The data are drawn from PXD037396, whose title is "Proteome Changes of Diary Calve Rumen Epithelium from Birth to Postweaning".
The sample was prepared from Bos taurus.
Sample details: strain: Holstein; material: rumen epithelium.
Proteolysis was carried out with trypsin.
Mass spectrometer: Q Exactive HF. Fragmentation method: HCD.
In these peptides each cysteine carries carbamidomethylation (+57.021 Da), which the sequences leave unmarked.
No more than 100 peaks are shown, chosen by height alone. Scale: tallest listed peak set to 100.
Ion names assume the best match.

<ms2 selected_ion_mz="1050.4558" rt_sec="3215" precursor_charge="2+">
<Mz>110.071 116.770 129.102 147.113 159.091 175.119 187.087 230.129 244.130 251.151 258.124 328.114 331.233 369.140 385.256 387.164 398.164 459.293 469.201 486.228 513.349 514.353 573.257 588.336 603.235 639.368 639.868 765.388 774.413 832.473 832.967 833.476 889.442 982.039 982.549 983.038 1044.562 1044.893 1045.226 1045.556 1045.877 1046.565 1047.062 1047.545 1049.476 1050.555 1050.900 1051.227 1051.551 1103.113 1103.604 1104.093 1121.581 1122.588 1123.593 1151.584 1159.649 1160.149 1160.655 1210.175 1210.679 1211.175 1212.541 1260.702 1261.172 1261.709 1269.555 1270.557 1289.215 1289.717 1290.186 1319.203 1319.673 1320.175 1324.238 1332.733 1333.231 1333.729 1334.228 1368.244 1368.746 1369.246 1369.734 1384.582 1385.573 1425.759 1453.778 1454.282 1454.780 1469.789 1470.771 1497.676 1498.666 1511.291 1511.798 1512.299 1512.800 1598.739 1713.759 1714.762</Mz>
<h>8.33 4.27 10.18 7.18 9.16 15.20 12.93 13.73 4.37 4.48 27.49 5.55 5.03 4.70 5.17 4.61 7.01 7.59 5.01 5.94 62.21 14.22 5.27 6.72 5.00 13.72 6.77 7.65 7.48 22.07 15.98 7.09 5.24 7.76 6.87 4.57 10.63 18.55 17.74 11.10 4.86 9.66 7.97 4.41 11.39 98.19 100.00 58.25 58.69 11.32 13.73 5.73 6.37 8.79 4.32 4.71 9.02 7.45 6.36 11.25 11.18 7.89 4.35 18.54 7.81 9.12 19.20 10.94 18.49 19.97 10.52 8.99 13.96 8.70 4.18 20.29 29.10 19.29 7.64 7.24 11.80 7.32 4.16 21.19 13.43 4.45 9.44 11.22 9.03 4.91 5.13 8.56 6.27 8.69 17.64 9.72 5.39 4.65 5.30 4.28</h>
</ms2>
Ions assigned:
147.113  y1 +K
331.233  y3 +AI
459.293  y4 +Q
588.336  y5 +E
774.413  y6 +W
889.442  y7 +D
1212.541  y9 +YC
1269.555  y10 +G
1384.582  y11 +D
1497.676  y12 +L
1598.739  y13 +T
1713.759  y14 +D
258.124  b2 +AW
387.164  b3 +E
603.235  b5 +DT
129.102  y1-H2O
230.129  a2
159.091  Imm-W
1270.557  y10 M+1
1498.666  y12 M+1
1714.762  y14 M+1
Ranking: {"AWEDTLDGYCDWEQAIK": "firm"}
Chemical formula: C93H130N22O32S | Calculated monoisotopic mass: 2098.8942 Da | Precursor error: +1.3 ppm | Intensity explained: 15% | Cleavages seen: 13 of 16 | Protein match: Extracellular matrix protein 1 (ECM1, A0ABI0P3X9) | Position in protein: 395-411 | Taxon: Bos taurus | Precursor neutral mass: 2098.897 Da